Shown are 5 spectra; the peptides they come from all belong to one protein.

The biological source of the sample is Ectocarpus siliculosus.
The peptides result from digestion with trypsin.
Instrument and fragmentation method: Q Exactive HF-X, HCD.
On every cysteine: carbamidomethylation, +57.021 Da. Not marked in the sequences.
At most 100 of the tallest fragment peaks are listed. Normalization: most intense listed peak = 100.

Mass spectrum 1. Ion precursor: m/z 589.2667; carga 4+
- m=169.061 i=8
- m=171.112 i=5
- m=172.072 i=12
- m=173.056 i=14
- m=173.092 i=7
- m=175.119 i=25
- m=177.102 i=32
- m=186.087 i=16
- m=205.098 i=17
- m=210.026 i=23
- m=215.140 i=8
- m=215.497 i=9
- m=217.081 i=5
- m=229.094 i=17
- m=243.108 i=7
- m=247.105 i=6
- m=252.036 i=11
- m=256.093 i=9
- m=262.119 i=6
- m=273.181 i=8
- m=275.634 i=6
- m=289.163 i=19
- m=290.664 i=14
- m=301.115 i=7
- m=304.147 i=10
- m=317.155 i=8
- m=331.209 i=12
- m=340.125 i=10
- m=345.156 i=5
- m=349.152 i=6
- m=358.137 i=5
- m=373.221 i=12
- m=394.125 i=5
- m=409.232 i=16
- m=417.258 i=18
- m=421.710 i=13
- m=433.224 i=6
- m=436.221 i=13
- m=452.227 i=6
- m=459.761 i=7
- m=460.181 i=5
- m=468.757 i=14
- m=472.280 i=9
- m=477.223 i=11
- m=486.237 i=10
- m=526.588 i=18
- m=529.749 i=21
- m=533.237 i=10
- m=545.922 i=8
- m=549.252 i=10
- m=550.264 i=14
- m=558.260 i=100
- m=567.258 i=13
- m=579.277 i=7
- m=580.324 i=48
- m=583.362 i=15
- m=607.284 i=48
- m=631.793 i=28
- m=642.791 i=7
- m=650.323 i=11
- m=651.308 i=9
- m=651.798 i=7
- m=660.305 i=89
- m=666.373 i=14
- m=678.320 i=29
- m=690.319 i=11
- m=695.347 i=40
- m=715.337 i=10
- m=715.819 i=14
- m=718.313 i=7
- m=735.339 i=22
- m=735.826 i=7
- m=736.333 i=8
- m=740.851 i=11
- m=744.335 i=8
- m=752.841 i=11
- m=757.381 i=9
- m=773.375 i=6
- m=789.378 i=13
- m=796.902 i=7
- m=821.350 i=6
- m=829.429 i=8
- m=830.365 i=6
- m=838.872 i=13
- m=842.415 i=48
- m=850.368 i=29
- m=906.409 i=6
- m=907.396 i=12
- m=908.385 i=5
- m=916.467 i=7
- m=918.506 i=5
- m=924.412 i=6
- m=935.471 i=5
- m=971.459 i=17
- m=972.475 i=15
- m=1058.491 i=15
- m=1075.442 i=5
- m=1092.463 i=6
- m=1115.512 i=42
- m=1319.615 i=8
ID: KSGYNGAGDGQGFGSEFDYKNR (99%)
Assigned peaks: 172.072 (NG internal), 173.056 (GD internal), 175.119 (y1), 177.102 (GF-CO internal), 186.087 (GQ internal), 205.098 (GF internal), 217.081 (SE internal), 243.108 (NGA internal), 262.119 (GFG internal), 275.634 (b5 2+), 289.163 (y2), 290.664 (y4 2+), 301.115 (DGQ internal), 304.147 (b6 2+), 349.152 (GFGS internal), 358.137 (GDGQ internal), 417.258 (y3), 421.710 (y6 2+), 436.221 (b4), 477.223 (y7-H2O 2+), 486.237 (y7 2+), 529.749 (y8 2+), 533.237 (b5-NH3), 549.252 (y9-H2O 2+), 550.264 (b5), 558.260 (y9 2+), 580.324 (y4), 607.284 (b6), 631.793 (y10 2+), 650.323 (a7), 651.308 (y11-H2O 2+), 651.798 (y11-NH3 2+), 660.305 (y11 2+), 678.320 (b7), 695.347 (y5), 715.337 (y12-H2O 2+), 715.819 (y12-NH3 2+), 718.313 (b8-NH3), 735.339 (b8), 744.335 (y13-NH3 2+), 752.841 (y13 2+), 821.350 (b17-H2O 2+), 830.365 (b17 2+), 838.872 (y15 2+), 842.415 (y6), 850.368 (b9), 907.396 (b10), 971.459 (y7), 1058.491 (y8), 1075.442 (b12-NH3), 1092.463 (b12), 1115.512 (y9), 1319.615 (y11)

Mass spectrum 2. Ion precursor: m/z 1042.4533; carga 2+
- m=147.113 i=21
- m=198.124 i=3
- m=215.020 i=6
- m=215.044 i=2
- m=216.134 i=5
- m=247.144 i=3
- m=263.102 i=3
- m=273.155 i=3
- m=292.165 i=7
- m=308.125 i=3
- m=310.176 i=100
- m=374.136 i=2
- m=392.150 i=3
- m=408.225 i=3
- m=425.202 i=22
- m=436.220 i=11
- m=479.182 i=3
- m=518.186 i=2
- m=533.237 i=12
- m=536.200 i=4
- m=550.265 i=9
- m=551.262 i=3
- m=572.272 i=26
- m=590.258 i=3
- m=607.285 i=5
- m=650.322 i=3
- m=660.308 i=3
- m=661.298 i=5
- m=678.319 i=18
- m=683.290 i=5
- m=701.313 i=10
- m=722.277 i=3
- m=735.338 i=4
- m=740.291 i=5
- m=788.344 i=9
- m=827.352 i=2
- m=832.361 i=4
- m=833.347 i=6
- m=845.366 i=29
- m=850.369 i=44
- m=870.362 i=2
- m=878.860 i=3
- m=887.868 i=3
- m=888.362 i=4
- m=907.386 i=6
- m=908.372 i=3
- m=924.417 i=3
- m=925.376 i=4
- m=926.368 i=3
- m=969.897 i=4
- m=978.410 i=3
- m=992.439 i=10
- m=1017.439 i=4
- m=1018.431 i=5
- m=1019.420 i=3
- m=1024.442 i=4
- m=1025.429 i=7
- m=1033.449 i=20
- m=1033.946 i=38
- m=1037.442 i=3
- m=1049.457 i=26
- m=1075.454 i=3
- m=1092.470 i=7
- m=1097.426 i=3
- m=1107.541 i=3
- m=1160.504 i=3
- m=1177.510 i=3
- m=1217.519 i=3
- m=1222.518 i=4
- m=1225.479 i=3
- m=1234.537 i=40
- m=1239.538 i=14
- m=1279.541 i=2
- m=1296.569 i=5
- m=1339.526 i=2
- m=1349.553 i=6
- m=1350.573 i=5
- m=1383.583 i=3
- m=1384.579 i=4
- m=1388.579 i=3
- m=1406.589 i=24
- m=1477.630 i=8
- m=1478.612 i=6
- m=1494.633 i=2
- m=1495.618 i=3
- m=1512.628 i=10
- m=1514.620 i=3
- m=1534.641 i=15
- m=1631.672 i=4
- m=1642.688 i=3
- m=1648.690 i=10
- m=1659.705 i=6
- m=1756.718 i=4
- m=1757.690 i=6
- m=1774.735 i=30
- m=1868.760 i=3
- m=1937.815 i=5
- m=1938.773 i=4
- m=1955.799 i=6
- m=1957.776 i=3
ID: KSGYNGAGDGQGFGSEFDYK (99%)
Assigned peaks: 147.113 (y1), 198.124 (b2-H2O), 216.134 (b2), 263.102 (FD internal), 273.155 (b3), 292.165 (y2-H2O), 308.125 (SGY internal), 310.176 (y2), 408.225 (a4), 425.202 (y3), 436.220 (b4), 533.237 (b5-NH3), 550.265 (b5), 572.272 (y4), 590.258 (b6-NH3), 607.285 (b6), 650.322 (a7), 660.308 (b7-H2O), 661.298 (b7-NH3), 678.319 (b7), 701.313 (y5), 735.338 (b8), 788.344 (y6), 827.352 (y7-H2O), 832.361 (b9-H2O), 833.347 (b9-NH3), 845.366 (y7), 850.369 (b9), 878.860 (b18-H2O 2+), 887.868 (b18 2+), 888.362 (b18 2+ iso1), 907.386 (b10), 926.368 (y18-NH3 2+), 969.897 (y19-NH3 2+), 978.410 (y19 2+), 992.439 (y8), 1017.439 (b11-H2O), 1018.431 (b11-NH3), 1033.449 (prec-H2O 2+), 1033.946 (prec-NH3 2+), 1049.457 (y9), 1075.454 (b12-NH3), 1092.470 (b12), 1160.504 (y10-NH3), 1177.510 (y10), 1217.519 (y11-NH3), 1222.518 (b13-NH3), 1234.537 (y11), 1239.538 (b13), 1279.541 (b14-NH3), 1296.569 (b14), 1349.553 (y12), 1383.583 (b15), 1384.579 (b15 iso1), 1388.579 (y13-H2O), 1406.589 (y13), 1477.630 (y14), 1494.633 (b16-H2O), 1495.618 (b16-NH3), 1512.628 (b16), 1534.641 (y15), 1631.672 (y16-NH3), 1642.688 (b17-NH3), 1648.690 (y16), 1659.705 (b17), 1756.718 (b18-H2O), 1757.690 (b18-NH3), 1774.735 (b18), 1868.760 (y18), 1937.815 (b19), 1938.773 (y19-NH3), 1955.799 (y19)

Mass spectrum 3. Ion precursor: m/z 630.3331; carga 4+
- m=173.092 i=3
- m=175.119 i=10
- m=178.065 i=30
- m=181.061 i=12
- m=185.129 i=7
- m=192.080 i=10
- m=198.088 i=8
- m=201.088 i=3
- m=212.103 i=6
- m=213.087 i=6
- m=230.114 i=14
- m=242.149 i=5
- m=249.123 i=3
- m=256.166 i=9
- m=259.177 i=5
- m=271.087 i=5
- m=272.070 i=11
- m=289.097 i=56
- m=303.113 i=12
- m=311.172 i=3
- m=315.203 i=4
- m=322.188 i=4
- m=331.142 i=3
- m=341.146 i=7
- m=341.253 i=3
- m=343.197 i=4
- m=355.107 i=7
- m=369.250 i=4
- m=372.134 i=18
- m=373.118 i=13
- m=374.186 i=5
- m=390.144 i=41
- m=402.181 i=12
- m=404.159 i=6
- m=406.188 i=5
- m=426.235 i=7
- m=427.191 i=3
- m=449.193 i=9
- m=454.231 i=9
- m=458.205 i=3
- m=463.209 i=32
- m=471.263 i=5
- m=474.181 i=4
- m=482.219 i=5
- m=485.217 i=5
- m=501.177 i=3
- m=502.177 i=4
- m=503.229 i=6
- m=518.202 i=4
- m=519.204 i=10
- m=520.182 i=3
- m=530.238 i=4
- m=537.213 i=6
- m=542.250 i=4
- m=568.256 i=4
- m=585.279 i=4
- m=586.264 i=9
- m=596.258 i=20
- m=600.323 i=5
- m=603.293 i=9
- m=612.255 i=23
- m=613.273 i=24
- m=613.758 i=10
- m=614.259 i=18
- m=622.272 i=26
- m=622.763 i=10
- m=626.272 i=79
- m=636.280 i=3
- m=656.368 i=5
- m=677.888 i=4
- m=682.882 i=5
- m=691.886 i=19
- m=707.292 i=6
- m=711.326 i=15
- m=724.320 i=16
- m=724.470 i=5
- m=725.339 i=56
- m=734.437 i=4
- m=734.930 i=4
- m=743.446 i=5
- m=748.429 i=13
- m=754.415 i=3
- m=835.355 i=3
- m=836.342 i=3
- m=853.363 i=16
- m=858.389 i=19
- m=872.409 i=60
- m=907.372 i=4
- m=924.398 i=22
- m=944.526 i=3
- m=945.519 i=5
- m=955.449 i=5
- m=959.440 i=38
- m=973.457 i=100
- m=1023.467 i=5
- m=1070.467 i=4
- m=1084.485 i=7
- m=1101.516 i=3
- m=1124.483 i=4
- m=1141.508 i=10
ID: IAALKGAVDKGDTAAIVAEQNCFR (99%)
Assigned peaks: 175.119 (y1), 185.129 (b2), 256.166 (b3), 322.188 (y2), 341.253 (a4), 369.250 (b4), 482.219 (y3), 503.229 (y8-H2O 2+), 596.258 (y4), 656.368 (b14 2+), 682.882 (b15-H2O 2+), 691.886 (b15 2+), 707.292 (y5-NH3), 724.320 (y5), 724.470 (b8), 748.429 (b16 2+), 835.355 (y6-H2O), 836.342 (y6-NH3), 853.363 (y6), 907.372 (y7-NH3), 924.398 (y7), 1023.467 (y8)

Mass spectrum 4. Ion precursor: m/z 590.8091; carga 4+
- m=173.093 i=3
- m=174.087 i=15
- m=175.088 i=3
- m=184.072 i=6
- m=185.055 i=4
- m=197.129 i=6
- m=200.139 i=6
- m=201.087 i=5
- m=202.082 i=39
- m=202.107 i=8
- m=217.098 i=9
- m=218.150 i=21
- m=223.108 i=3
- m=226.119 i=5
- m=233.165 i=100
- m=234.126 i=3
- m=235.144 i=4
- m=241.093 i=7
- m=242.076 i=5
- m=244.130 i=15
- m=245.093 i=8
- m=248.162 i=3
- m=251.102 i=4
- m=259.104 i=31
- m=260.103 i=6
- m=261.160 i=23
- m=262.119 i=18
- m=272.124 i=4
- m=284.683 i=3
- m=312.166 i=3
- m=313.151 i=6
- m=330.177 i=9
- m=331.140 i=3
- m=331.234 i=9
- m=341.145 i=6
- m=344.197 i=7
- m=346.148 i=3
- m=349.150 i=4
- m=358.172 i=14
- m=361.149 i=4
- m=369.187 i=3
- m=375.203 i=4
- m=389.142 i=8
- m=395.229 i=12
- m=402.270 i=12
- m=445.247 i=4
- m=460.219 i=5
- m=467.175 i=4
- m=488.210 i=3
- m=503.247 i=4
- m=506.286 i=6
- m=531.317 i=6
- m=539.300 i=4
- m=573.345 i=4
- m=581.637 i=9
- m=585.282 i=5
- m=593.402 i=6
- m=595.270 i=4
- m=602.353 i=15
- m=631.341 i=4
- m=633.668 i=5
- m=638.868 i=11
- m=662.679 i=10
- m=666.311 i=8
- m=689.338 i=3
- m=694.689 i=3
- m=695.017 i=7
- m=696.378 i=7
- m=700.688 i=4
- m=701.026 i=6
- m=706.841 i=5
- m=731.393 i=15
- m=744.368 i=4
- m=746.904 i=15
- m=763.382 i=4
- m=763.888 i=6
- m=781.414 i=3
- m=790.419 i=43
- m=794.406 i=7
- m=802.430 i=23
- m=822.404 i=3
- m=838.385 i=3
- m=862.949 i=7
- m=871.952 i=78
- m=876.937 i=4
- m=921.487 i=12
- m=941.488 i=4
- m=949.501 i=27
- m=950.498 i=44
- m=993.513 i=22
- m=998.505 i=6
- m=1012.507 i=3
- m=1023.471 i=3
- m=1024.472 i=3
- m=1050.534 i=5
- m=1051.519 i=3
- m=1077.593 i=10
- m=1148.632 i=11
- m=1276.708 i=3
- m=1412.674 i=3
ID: LFNSGVYSTDKAKFAEAEALAK (99%)
Assigned peaks: 173.093 (AE-CO internal), 174.087 (NS-CO internal), 184.072 (NS-H2O internal), 200.139 (y2-H2O), 201.087 (AE internal), 202.082 (NS internal), 218.150 (y2), 223.108 (YS-CO internal), 233.165 (a2), 241.093 (NSG-H2O internal), 244.130 (DK internal), 251.102 (YS internal), 259.104 (NSG internal), 261.160 (b2), 262.119 (FN internal), 272.124 (AEA internal), 331.140 (FNS-H2O internal), 331.234 (y3), 349.150 (FNS internal), 358.172 (b3-NH3), 375.203 (b3), 402.270 (y4), 467.175 (YSTD internal), 531.317 (y5), 539.300 (y10 2+), 581.637 (y16 3+), 602.353 (y6), 633.668 (y18 3+), 638.868 (y12 2+), 662.679 (y19 3+), 696.378 (y13 2+), 700.688 (y20 3+), 701.026 (y20 3+ iso1), 731.393 (y7), 746.904 (y14 2+), 763.382 (b7-H2O), 781.414 (y15-H2O 2+), 790.419 (y15 2+), 802.430 (y8), 862.949 (y16-H2O 2+), 871.952 (y16 2+), 921.487 (y17 2+), 941.488 (y18-NH3 2+), 949.501 (y9), 993.513 (y19 2+), 1050.534 (y20 2+), 1077.593 (y10), 1148.632 (y11)

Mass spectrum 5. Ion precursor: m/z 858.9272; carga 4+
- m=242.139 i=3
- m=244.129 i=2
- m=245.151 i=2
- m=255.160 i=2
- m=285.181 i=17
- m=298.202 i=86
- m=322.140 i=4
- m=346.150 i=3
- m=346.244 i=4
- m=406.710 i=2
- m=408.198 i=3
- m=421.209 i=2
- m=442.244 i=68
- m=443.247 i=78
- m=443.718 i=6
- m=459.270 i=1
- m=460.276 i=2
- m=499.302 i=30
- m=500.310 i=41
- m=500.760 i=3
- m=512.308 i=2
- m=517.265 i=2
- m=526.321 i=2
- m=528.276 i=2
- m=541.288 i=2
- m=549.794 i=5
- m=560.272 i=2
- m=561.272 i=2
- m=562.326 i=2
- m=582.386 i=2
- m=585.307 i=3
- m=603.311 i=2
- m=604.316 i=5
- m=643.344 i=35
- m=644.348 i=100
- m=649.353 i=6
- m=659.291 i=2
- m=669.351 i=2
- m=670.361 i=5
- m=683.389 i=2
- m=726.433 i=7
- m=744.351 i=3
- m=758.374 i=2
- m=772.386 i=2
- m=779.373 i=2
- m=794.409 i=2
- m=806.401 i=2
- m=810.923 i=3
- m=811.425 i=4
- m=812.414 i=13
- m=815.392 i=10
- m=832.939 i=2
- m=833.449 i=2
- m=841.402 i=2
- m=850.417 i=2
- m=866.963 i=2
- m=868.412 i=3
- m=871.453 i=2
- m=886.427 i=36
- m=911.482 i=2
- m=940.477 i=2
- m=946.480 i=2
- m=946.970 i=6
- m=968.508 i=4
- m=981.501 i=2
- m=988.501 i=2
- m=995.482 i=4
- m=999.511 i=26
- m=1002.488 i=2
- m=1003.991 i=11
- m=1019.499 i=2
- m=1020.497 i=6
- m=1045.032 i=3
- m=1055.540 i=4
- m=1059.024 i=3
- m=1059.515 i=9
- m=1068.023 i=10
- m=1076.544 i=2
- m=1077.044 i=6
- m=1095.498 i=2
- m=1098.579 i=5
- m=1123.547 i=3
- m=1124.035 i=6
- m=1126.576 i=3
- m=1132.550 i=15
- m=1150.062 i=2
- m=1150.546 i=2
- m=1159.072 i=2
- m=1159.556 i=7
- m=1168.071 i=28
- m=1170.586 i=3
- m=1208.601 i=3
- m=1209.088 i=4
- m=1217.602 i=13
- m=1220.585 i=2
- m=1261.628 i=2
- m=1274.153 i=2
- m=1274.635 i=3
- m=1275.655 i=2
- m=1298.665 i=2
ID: GAVDKGDTAAIVAEQNCFRLFNSGVYSTDKAK (99%)
Assigned peaks: 244.129 (TAA internal), 346.244 (y3), 406.710 (y7 2+), 408.198 (b9 2+), 443.718 (b10 2+), 528.276 (b6), 541.288 (b12-NH3 2+), 549.794 (b12 2+), 562.326 (y5), 585.307 (b13 2+), 649.353 (y6), 744.351 (b8), 794.409 (y7-H2O), 812.414 (y7), 815.392 (b9), 841.402 (b24 3+), 866.963 (y15 2+), 868.412 (b10-H2O), 886.427 (b10), 911.482 (y8), 946.970 (y16 2+), 968.508 (y9), 981.501 (b11-H2O), 995.482 (y17-NH3 2+), 999.511 (b11), 1002.488 (b19 2+), 1003.991 (y17 2+), 1055.540 (y10), 1059.024 (b20 2+), 1059.515 (y18-NH3 2+), 1068.023 (y18 2+), 1098.579 (b12), 1123.547 (b21-H2O 2+), 1124.035 (b21-NH3 2+), 1132.550 (b21 2+), 1159.072 (y20-H2O 2+), 1159.556 (y20-NH3 2+), 1168.071 (y20 2+), 1208.601 (y21-H2O 2+), 1209.088 (y21-NH3 2+), 1217.602 (y21 2+), 1261.628 (b24 2+), 1274.153 (y22 2+), 1298.665 (b14)

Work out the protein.
Imm downregulated 23 (Esi_0085_0010, D7G7Q2).

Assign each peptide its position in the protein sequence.
IAALKGAVDKGDTAAIVAEQNCFR (89-112), GAVDKGDTAAIVAEQNCFRLFNSGVYSTDKAK (94-125), LFNSGVYSTDKAKFAEAEALAK (113-134), KSGYNGAGDGQGFGSEFDYK (162-181), KSGYNGAGDGQGFGSEFDYKNR (162-183).

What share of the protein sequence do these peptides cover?
68 out of 192 residues (35%).